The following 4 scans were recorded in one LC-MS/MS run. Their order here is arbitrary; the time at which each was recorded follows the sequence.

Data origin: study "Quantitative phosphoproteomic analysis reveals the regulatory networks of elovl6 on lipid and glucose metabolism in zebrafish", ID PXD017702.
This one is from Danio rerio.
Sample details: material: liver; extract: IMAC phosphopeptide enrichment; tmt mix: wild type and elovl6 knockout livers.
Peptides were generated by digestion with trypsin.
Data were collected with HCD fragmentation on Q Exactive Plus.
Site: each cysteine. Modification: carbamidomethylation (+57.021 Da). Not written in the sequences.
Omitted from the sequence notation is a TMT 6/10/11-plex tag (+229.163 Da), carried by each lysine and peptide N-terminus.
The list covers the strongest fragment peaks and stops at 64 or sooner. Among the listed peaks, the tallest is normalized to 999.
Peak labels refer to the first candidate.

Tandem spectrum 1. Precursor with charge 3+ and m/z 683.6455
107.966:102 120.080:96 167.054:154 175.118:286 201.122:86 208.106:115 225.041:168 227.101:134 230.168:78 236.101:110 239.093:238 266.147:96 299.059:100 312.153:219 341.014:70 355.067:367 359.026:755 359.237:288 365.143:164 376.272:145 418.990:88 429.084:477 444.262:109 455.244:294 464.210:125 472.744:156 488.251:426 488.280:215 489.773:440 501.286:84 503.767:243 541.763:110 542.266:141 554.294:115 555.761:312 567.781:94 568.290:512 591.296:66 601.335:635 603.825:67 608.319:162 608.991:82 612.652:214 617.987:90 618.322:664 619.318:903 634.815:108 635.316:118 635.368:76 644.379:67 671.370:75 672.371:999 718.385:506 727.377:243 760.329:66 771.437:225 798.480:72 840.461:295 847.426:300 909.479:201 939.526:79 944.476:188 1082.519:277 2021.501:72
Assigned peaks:
175.12	y1
359.24	y3
488.28	y4
619.32	y5
718.39	y6
847.43	y7
944.48	y8
472.74	y8²⁺
488.25	b2
601.34	b3
672.37	b4
771.44	b5
840.46	b6-H3PO4
644.38	a4
230.17	intact tag
Putative peptide: EEIAVS(+79.97)S(+79.97)PEVMEAIR (99%)
Elution time: 46.4 minutes

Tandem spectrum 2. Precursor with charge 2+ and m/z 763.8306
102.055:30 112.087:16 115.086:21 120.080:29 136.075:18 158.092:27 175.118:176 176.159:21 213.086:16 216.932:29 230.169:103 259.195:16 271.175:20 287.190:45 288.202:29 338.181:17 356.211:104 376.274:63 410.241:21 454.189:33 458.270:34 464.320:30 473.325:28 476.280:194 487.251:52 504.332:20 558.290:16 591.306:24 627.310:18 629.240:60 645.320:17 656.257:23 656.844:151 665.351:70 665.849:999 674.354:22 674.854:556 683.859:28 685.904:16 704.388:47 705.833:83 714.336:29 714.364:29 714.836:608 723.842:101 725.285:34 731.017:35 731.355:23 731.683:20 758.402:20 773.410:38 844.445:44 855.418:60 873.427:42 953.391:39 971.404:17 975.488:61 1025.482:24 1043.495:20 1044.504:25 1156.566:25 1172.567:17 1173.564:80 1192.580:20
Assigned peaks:
175.12	y1
288.20	y2
476.28	y4
591.31	y5
704.39	y6
287.19	b1
454.19	b2
158.09	y1-NH3
271.18	y2-NH3
458.27	y4-H2O
773.41	y7-H3PO4
844.45	y8-H3PO4
975.49	y9-H3PO4
356.21	b2-H3PO4
487.25	b3-H3PO4
558.29	b4-H3PO4
725.29	b5-H3PO4
953.39	b7-H3PO4
259.20	a1
714.84	p-H3PO4²⁺
112.09	imm R-NH3
230.17	intact tag
Putative peptide: GS(+79.97)MAS(+79.97)LDSTLR (90%); GS(+79.97)MASLDS(+79.97)TLR (5%)
Too few site-determining ions to place the modification firmly.
Elution time: 37.9 minutes

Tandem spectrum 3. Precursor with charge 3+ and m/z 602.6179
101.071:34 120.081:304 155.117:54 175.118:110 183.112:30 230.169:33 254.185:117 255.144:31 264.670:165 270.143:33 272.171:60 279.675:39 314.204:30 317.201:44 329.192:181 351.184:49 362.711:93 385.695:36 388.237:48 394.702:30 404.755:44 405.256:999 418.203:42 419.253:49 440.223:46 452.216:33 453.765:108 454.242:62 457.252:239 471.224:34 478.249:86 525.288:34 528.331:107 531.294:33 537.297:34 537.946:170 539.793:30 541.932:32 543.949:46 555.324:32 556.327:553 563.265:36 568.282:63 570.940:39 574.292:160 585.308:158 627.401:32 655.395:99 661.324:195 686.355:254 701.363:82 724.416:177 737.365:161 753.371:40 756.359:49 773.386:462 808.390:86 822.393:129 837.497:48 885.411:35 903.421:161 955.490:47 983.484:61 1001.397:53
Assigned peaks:
175.12	y1
272.17	y2
329.19	y3
457.25	y4
585.31	y5
686.36	y6
773.39	y7
317.20	b1
388.24	b2
753.37	b5
255.14	y2-NH3
440.22	y4-NH3
568.28	y5-NH3
756.36	y7-NH3
955.49	y9-H3PO4
478.25	y9-H3PO4²⁺
556.33	b4-H3PO4
655.40	b5-H3PO4
822.39	b6-H3PO4
903.42	p²⁺
101.07	imm Q
230.17	intact tag
Putative peptide: SAS(+79.97)VVS(+79.97)LSTQQGPR (99%)
Elution time: 30.6 minutes

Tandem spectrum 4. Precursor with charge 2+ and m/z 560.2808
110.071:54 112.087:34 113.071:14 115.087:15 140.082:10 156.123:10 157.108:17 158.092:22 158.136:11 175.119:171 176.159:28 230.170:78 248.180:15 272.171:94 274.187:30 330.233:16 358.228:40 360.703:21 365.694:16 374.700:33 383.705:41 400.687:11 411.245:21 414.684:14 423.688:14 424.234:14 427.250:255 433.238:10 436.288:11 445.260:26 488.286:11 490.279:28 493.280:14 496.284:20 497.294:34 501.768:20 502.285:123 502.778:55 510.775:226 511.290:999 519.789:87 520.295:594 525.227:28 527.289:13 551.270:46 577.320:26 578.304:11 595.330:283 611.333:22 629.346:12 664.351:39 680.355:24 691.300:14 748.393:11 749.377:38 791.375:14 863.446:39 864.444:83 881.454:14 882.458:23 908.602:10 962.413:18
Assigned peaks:
175.12	y1
274.19	y2
411.25	y3
595.33	y5
358.23	b1
525.23	b2
423.69	b5²⁺
157.11	y1-H2O
158.09	y1-NH3
577.32	y5-H2O
578.30	y5-NH3
664.35	y6-H3PO4
427.25	b2-H3PO4
611.33	b4-H3PO4
691.30	b4-H2O
748.39	b5-H3PO4
374.70	b5-H3PO4²⁺
414.68	b5-H2O²⁺
424.23	b6-H3PO4²⁺
330.23	a1
511.29	p-H3PO4²⁺
551.27	p-H2O²⁺
110.07	imm H
112.09	imm R-NH3
230.17	intact tag
Putative peptide: QS(+79.97)PSHVR (98%)
Elution time: 9.5 minutes